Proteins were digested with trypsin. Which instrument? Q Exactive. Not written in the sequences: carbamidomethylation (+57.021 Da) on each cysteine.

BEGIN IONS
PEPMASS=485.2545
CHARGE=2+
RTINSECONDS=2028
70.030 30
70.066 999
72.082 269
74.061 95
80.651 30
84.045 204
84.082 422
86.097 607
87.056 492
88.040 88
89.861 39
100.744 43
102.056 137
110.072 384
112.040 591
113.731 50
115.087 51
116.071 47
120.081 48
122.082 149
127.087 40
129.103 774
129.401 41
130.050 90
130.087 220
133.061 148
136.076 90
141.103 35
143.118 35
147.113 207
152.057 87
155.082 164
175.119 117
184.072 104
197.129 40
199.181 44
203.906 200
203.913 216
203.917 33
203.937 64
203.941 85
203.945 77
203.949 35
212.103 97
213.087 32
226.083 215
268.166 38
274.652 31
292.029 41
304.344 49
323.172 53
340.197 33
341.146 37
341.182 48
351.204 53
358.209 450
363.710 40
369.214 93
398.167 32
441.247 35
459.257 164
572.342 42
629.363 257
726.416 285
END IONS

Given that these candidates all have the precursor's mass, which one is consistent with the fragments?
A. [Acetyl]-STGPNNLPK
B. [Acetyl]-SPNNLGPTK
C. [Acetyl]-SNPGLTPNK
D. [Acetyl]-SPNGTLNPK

Option C.

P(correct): 0.99
Fragment ions: imm. P (70.066) | imm. T (74.061) | imm. K-NH3 (84.082) | imm. L/I (86.097) | imm. N (87.056) | a1 (102.056) | y1-H2O (129.103) | b1 (130.050) | y1-NH3 (130.087) | y1 (147.113) | b2-H2O (226.083) | internal PGL (268.166) | y3-H2O (340.197) | b3 (341.146) | y3-NH3 (341.182) | y3 (358.209) | y7++ (363.710) | internal PGLT (369.214) | b4 (398.167) | y4-H2O (441.247) | y4 (459.257) | y5 (572.342) | y6 (629.363) | y7 (726.416)